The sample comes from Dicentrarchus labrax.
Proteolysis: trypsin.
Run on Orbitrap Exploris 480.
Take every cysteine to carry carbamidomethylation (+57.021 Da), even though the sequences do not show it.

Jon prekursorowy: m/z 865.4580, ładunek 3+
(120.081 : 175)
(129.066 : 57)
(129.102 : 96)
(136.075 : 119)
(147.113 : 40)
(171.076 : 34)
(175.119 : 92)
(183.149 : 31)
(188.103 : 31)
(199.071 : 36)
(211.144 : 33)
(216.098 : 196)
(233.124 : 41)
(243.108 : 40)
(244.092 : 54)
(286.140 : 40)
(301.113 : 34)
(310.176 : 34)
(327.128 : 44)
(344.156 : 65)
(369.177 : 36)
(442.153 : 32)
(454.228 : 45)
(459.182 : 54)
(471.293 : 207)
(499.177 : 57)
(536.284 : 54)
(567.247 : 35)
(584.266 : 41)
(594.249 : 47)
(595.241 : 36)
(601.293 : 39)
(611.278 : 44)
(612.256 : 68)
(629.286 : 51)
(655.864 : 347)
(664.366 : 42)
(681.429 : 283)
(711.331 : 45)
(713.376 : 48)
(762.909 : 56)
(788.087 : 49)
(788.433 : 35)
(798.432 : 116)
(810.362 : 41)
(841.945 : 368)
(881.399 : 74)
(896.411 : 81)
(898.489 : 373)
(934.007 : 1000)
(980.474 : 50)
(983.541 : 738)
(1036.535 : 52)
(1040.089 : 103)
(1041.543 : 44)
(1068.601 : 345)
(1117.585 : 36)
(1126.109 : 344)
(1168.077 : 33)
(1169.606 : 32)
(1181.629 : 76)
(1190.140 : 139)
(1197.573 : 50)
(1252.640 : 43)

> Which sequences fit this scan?
TNQDGLVALSAVDSGLFTLRPTYR 0.99

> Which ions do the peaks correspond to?
m/z 934.007: y17^2
m/z 983.541: y18^2
m/z 898.489: y16^2
m/z 841.945: y15^2
m/z 655.864: y11^2
m/z 1068.601: y20^2
m/z 1126.109: y21^2
m/z 216.098: b2
m/z 120.081: imm. F
m/z 1190.140: y22^2
m/z 136.075: imm. Y
m/z 798.432: y14^2
m/z 1040.089: y19^2
m/z 175.119: y1
m/z 1181.629: y22-17^2
m/z 612.256: b6-17
m/z 344.156: b3
m/z 499.177: b5-17
m/z 762.909: y13^2
m/z 244.092: int. QD
m/z 459.182: b4
m/z 536.284: y4
m/z 629.286: b6
m/z 713.376: y12^2
m/z 711.331: b7-17
m/z 327.128: b3-17
m/z 611.278: b6-18
m/z 243.108: int. NQ
m/z 286.140: int. DGL
m/z 601.293: a6
m/z 199.071: b2-17
m/z 1117.585: y21-17^2
m/z 788.433: y6-17
m/z 301.113: int. QDG
m/z 442.153: b4-17
m/z 1169.606: b12
m/z 188.103: a2